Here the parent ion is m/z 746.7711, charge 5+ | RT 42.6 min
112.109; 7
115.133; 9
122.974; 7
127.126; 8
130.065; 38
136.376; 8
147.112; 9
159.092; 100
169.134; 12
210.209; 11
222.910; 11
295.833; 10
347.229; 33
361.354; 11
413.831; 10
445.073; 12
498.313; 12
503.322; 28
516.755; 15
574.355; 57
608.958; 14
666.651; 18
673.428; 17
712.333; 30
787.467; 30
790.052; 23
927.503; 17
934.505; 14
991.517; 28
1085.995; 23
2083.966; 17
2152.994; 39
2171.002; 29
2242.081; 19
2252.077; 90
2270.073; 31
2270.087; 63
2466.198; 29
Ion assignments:
159.092 immonium W
2252.077 b21-H2O
574.355 y6
2152.994 b20-H2O
347.229 y3
2270.073 b21
787.467 y8
2171.002 b20
2466.198 b23
503.322 y5
991.517 y10
1085.995 b20 2+
2242.081 a21
673.428 y7
2083.966 b19
516.755 b9 2+
934.505 y9
147.112 y1
Proposed sequence: (cam)-LGVHALSC(cam)HGWILGEHGDSSVPVWSGM(ox)NVAGVSLK
How sure: 0.10
Lower-ranked matches: LGVHALSC(cam)HGWILGEH(cam)GDSSVPVWSGM(ox)NVAGVSLK - 0.10; LGVHALSC(cam)H(cam)GWILGEHGDSSVPVWSGM(ox)NVAGVSLK - 0.05; LGVH(cam)ALSC(cam)HGWILGEHGDSSVPVWSGM(ox)NVAGVSLK - 0.05; something else - 0.70
Neutral mass: 3728.819 Da

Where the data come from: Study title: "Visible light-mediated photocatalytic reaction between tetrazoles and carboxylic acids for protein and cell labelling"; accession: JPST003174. Recorded for this sample: material: aldolase protein. Peptides were generated by digestion with trypsin. Which fragmentation method? HCD.